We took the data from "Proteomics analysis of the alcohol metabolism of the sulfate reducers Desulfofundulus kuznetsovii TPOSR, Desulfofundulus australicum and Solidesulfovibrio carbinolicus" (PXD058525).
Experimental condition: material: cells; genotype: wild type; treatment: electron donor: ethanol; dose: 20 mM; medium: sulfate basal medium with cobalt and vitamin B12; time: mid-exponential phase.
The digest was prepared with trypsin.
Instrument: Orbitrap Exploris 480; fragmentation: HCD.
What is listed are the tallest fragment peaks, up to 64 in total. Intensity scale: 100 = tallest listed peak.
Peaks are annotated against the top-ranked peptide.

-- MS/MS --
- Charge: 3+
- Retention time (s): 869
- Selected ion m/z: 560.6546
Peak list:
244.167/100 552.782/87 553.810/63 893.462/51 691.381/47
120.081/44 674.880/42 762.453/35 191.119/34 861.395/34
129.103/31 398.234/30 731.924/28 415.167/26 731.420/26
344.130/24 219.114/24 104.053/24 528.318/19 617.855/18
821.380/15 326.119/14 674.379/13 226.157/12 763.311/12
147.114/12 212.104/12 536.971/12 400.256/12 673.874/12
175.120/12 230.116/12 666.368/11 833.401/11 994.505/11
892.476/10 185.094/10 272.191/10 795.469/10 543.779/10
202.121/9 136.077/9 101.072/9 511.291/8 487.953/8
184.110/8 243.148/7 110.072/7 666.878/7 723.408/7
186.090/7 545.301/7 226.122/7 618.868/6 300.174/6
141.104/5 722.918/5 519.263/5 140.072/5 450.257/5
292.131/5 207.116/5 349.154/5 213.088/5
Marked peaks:
ion	m/z
y9^2	553.810
y7-NH3	893.462
Imm-F	120.081
y11^2	674.880
a2	191.119
y6^2	398.234
y12^2 13C	731.924
y12^2	731.420
b2	219.114
y10^2	617.855
y13^3	536.971
y1	175.120
b12-H2O^2	666.368
y7-H2O	892.476
y4^2	272.191
y6	795.469
y12^3	487.953
Imm-H	110.072
y9-NH3^2	545.301
y11^3	450.257
Candidate sequences: {"AFLNKPVDHDVLRR": "confident, 99%"}
Chemical formula: C75H122N24O20
Precursor error: +9.1 ppm
Intensity explained: 38%
Backbone bonds with an ion: 8 of 13
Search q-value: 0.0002
Protein: Two-component system response regulator (C3Y92_00200, A0A4P6HH04)
Residues: 98-111
Precursor neutral mass: 1678.942 Da